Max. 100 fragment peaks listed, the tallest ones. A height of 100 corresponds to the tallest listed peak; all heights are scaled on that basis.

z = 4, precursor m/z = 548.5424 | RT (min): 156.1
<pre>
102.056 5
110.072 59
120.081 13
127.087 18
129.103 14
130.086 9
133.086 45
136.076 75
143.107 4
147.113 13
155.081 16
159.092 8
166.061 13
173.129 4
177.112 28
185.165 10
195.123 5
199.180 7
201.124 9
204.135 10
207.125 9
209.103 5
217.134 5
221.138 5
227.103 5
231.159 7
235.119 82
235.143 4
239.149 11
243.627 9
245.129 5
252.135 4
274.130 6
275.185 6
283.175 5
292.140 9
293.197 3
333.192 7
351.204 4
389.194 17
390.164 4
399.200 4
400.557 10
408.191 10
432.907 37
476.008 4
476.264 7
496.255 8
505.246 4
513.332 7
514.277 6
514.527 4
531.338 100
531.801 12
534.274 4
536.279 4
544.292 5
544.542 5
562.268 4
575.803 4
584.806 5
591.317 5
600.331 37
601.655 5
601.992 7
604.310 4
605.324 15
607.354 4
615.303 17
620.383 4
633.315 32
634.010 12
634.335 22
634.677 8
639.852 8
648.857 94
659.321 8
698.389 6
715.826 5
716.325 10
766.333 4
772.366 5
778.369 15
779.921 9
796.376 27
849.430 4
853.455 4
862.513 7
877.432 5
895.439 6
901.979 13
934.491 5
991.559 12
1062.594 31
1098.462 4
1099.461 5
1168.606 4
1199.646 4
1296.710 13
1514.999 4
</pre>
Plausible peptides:
1. HPGPPFYVPHAEIERLFGK: 0.99
Chemical formula: C105H151N27O25
Monoisotopic mass: 2190.1374 Da
Precursor error: +1.4 ppm
Bonds covered: 16 of 18
Organism: Homo sapiens
Identified fragments:
147.113	y1
204.135	y2
351.204	y3
620.383	y5
862.513	y7
991.559	y8
1062.594	y9
531.801	y9++
1199.646	y10
600.331	y10++
400.557	y10+++
1296.710	y11
648.857	y11++
432.907	y11+++
698.389	y12++
779.921	y13++
853.455	y14++
901.979	y15++
601.655	y15+++
634.010	y16+++
514.277	y18++++
235.119	b2
292.140	b3
389.194	b4
243.627	b5++
633.315	b6
796.376	b7
895.439	b8
129.103	y1-H2O
130.086	y1-NH3
333.192	y3-H2O
639.852	y11-H2O++
274.130	b3-H2O
615.303	b6-H2O
778.369	b7-H2O
877.432	b8-H2O
207.125	a2
605.324	a6
544.292	parent-NH3++++
127.087	int PG-CO
155.081	int PG
209.103	int HA
217.134	int PF-CO
245.129	int PF
252.135	int PGP
399.200	int GPPF
408.191	int PFY
496.255	int PGPPF
505.246	int PPFY
604.310	int PPFYV
659.321	int PGPPFY
102.056	imm E
110.072	imm H
120.081	imm F
136.076	imm Y
514.527	y18++++ iso1
544.542	parent-NH3++++ iso1
601.992	y15+++ iso1

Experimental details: Taxon: Homo sapiens. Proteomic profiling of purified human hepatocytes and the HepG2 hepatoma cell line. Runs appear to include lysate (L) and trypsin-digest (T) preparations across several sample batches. Sample conditions: method: Q Exactive, LC-MS/MS. enzyme=trypsin. Fragmentation was done with HCD.